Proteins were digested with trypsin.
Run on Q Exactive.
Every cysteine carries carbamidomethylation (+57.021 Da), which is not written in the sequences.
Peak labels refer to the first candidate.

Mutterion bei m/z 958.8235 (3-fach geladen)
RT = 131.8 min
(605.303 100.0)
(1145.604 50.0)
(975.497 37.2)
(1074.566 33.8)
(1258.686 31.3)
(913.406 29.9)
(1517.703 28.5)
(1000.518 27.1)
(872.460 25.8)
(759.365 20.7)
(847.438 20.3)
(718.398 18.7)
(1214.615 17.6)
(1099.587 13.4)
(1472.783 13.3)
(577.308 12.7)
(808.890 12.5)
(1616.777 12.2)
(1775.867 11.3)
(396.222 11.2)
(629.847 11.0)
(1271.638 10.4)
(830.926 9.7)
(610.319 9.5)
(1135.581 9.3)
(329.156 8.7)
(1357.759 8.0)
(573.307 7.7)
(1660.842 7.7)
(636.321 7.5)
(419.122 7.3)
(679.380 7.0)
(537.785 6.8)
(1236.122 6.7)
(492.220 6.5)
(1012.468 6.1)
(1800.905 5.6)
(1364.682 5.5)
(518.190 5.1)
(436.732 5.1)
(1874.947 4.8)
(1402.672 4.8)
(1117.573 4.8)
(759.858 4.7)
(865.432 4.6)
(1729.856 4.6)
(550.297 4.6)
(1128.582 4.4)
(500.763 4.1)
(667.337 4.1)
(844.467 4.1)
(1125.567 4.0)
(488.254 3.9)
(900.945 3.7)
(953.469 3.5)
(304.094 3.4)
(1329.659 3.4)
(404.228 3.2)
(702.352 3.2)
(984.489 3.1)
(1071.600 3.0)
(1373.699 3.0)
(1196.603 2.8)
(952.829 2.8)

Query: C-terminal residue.
K, that is, lysine.

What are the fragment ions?
304.094: internal-DGM
329.156: b3+
396.222: internal-PGLQ
404.228: y3+
419.122: internal-DGMD
436.732: b8++
488.254: y8++
492.220: b4+
500.763: b9++
537.785: y9++
550.297: b10++
573.307: y10++
577.308: a5+
605.303: b5+
610.319: internal-PGLQVD
629.847: y11++
636.321: b12++
679.380: y12++
702.352: b6+
718.398: y6+
808.890: b15++
830.926: y15++
844.467: a8+
847.438: y7+
865.432: b16++
872.460: b8+
900.945: b17++
975.497: y8+
1000.518: b9+
1074.566: y9+
1099.587: b10+
1128.582: y10-NH3+
1135.581: y21++
1145.604: y10+
1196.603: b11-H2O+
1214.615: b11+
1236.122: b23++
1258.686: y11+
1271.638: b12+
1357.759: y12+
1364.682: b25++
1402.672: b13+
1472.783: y13+
1517.703: b14+
1616.777: b15+
1660.842: y15+
1729.856: b16+
1775.867: y16+
1800.905: b17+
1874.947: y17+

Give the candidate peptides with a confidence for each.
{"RGDYIPGLQVDGMDVLAVQEGTRWAK": "high"}

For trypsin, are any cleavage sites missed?
The enzyme failed to cut after R1 and R23, giving a count of 2.

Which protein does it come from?
Pyruvate dehydrogenase E1 component subunit alpha (C3747_2g671, O96865, Trypanosoma cruzi), residues 236 to 261 (other genes whose proteins hold it: 4).

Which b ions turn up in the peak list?
b3, b4, b5, b6, b8, b9, b10, b11, b12, b13, b14, b15, b16, b17, b23 and b25.